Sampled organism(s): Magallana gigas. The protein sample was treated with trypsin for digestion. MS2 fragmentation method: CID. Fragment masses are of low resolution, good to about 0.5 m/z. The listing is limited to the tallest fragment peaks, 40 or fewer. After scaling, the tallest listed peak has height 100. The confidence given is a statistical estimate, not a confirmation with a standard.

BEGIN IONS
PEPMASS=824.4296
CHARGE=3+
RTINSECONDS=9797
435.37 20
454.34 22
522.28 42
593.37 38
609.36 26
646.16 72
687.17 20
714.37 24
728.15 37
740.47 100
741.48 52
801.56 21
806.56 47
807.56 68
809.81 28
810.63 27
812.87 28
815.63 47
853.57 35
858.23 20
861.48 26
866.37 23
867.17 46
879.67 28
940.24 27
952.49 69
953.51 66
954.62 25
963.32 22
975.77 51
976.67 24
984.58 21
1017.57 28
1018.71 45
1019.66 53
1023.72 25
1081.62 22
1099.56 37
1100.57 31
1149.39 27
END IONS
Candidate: DKEDLLFGVAQGVDMIFASFIR
Match probability: 0.99
Also possible: n/a
Molecular formula: C113H175N27O33S; Error: +4.2 ppm; Explained intensity: 49%; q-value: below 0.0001; Order not shown by the fragments: D1-L6, G8-V9, A10-V13, F20-I21
Explained peaks:
ion	m/z
y3	435.37
y4	522.28
y5	593.37
y6	740.47
y7	853.57
y8	984.58
y9	1099.56
y13++	728.15
y16++	879.67
b6	714.37
b7	861.48
b9	1017.57
b13++	687.17
b15++	809.81
b16++	866.37
b17++	940.24
b18++	975.77
b21++	1149.39
y9-H2O	1081.62
y6 M+1	741.48
y9 M+1	1100.57